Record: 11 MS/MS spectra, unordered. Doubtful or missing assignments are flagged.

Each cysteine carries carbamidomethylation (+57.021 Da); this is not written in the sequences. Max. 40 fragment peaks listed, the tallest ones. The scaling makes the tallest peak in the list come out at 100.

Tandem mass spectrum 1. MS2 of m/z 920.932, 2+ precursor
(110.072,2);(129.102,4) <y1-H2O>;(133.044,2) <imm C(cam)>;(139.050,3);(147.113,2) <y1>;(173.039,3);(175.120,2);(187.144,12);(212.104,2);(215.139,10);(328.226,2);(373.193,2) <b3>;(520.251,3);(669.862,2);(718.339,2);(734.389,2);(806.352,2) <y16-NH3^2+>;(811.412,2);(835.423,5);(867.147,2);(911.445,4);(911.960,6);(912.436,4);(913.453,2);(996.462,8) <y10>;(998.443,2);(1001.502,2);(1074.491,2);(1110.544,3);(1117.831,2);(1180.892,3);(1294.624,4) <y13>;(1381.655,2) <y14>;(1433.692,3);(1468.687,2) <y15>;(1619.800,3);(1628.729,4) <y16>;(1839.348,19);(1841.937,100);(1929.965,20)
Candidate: VICSSGQIGNYGGGNVMK
Certainty: high, 90%
Other candidates: none
Organism: Gallus gallus

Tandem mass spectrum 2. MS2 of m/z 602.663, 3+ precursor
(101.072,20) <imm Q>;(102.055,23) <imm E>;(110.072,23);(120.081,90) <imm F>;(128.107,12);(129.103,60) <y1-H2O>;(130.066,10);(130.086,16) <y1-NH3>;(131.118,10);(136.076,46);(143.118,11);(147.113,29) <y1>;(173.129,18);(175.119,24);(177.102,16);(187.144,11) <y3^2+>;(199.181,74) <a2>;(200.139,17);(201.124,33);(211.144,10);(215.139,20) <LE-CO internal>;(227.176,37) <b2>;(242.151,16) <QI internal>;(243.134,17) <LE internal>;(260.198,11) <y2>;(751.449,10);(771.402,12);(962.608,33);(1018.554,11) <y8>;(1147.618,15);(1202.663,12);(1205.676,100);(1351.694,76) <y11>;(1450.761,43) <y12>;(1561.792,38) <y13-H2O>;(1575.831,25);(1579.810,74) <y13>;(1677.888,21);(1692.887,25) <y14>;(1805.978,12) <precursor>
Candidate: ILEVGFEEEMKQIIK
Certainty: very high, 99%
Other candidates: none
Organism: Gallus gallus

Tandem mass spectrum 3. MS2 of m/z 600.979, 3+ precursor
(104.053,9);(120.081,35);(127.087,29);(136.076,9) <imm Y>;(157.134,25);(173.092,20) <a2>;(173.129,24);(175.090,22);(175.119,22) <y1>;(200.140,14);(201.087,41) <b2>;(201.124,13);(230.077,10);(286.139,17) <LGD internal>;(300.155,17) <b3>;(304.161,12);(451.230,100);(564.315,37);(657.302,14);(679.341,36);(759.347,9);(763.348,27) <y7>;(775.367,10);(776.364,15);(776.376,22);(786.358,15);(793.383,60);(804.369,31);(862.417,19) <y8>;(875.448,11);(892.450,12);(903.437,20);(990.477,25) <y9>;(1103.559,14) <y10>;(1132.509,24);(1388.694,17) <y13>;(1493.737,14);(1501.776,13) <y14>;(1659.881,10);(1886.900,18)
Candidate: AEVLGDIIQVYSGSHGR
Certainty: very high, 99%
Other candidates: none
Organism: Gallus gallus

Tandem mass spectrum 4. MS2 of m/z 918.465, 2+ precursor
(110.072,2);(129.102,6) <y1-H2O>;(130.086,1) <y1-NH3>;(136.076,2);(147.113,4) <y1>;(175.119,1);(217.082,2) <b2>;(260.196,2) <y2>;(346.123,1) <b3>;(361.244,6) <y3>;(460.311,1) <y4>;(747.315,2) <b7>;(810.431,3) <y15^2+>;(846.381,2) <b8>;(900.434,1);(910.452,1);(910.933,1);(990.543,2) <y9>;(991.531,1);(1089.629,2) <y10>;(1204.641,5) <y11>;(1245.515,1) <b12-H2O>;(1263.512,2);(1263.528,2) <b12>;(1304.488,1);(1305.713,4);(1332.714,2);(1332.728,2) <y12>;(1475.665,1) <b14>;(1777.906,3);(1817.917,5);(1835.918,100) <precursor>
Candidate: TDESAKDVNSSELVTLK
Certainty: very high, 99%
Other candidates: none
Organism: Gallus gallus

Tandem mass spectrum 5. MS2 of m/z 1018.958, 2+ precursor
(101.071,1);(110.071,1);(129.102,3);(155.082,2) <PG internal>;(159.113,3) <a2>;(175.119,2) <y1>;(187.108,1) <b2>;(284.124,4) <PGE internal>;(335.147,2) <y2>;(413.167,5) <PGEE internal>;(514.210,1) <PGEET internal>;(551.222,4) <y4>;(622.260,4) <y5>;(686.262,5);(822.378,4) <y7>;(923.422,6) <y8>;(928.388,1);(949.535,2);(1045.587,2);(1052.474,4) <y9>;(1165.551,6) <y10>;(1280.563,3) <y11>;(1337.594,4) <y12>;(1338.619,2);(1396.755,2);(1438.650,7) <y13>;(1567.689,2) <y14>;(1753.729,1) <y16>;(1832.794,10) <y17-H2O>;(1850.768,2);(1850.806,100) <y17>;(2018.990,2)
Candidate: SVPGEETGDLETSLASECR
Certainty: very high, 99%
Other candidates: none
Organism: Gallus gallus

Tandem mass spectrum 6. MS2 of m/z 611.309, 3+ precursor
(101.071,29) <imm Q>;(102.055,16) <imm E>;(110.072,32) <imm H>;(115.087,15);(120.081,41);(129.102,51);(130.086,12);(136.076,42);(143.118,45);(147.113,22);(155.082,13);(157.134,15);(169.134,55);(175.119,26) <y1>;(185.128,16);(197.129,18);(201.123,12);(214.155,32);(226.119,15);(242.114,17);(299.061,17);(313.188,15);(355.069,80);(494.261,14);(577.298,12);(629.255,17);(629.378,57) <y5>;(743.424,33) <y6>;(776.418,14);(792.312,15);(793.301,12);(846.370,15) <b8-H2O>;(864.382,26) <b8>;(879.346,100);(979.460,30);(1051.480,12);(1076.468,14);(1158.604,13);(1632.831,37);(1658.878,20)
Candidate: LPGHEDQSPQNPLIMR
Certainty: high, 90%
Other candidates: none
Organism: Gallus gallus

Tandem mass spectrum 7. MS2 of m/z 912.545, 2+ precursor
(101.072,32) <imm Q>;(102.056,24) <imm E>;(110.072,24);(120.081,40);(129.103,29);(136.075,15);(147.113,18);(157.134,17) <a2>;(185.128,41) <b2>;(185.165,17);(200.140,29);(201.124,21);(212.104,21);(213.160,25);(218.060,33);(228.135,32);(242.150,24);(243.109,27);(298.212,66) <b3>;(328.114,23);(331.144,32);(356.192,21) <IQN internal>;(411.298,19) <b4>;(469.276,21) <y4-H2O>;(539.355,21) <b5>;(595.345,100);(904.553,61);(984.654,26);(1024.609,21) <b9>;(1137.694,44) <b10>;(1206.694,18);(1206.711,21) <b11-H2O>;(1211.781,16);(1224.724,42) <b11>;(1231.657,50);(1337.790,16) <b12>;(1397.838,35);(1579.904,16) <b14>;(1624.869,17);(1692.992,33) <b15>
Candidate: AIILQLEKDISIQNLL
Certainty: very high, 99%
Other candidates: none
Organism: Gallus gallus

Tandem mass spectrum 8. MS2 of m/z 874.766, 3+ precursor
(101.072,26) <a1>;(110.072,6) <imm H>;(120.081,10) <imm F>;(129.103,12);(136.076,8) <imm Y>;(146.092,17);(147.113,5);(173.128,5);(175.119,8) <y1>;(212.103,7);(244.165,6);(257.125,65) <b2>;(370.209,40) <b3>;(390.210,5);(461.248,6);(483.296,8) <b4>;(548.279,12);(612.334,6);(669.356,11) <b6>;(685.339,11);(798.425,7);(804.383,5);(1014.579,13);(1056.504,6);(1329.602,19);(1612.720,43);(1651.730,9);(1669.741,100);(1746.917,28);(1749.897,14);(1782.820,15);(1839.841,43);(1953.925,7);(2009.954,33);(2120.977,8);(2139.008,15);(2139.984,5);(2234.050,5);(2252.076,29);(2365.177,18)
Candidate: QQLLADRQAFHM[+15.9949]EQLKYAEMR
Certainty: low, 60%
Other candidates: QQLLADRQAFHMEQLKYAEM[+15.9949]R (very low, 30%)
Organism: Gallus gallus

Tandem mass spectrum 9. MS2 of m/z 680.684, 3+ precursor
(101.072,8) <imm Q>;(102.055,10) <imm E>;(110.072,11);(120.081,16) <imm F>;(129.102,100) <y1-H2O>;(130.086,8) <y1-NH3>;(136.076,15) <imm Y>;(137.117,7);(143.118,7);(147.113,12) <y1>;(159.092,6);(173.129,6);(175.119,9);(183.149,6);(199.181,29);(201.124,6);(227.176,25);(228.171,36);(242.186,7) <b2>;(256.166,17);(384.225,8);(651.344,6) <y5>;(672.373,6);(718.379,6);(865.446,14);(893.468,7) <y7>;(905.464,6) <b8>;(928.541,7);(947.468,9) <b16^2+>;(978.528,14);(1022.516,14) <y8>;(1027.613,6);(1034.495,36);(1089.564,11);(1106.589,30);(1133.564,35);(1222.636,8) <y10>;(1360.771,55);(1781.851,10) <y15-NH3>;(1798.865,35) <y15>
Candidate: IKNNGYQSIEELKDNFK
Certainty: high, 90%
Other candidates: none
Organism: Gallus gallus

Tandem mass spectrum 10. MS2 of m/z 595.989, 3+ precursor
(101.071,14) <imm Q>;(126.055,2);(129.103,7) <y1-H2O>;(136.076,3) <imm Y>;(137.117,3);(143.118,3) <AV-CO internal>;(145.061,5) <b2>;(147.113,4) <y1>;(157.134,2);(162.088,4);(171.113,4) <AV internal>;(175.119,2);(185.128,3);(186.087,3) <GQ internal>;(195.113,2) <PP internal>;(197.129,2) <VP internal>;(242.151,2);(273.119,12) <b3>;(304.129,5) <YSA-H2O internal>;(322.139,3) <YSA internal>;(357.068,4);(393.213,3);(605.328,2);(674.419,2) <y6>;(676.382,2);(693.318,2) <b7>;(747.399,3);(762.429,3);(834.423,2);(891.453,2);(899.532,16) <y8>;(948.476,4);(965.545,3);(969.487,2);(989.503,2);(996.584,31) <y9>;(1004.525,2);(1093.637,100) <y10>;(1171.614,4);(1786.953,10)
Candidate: SGQYSAVPPPQAVQTKK
Certainty: high, 90%
Other candidates: none
Organism: Gallus gallus

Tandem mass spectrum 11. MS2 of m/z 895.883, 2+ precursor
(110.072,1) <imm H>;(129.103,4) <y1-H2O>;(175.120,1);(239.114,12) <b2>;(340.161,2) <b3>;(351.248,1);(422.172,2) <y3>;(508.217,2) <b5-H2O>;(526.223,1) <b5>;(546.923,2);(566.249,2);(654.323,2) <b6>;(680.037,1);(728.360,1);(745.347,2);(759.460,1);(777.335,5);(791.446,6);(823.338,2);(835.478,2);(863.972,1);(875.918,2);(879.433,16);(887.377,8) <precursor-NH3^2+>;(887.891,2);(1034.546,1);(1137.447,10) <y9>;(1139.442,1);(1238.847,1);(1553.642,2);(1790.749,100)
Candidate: THTGEKPYACSHCDK
Certainty: high, 90%
Other candidates: none
Organism: Gallus gallus

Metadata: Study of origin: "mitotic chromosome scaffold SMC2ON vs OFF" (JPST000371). The biological source of the sample is Gallus gallus. Cleaved with trypsin. Recorded on LTQ Orbitrap Velos.